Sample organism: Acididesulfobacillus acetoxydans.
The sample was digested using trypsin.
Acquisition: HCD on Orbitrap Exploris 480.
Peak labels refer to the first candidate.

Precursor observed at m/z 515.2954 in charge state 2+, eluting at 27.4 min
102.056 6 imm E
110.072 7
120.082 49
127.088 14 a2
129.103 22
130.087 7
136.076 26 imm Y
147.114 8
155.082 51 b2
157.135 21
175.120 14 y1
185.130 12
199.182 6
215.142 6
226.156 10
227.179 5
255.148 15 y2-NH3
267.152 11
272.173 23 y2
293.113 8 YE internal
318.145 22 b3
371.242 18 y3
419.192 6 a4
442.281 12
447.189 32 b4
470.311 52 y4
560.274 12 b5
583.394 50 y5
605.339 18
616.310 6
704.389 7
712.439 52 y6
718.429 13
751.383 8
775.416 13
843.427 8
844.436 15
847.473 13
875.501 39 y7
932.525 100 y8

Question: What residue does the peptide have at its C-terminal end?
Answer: It is arginine (R).

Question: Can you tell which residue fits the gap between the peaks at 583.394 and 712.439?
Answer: The separation is 129.045, consistent with glutamate (E) at residue mass 129.043.

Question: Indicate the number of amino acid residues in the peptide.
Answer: 9 residues.

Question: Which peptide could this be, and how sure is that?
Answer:
1) PGYEIVVPR: firm

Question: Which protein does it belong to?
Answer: Probable molybdenum cofactor guanylyltransferase (mobA, A0A8S0XW06), residues 126 to 134.

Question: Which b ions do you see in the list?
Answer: b2, b3, b4 and b5.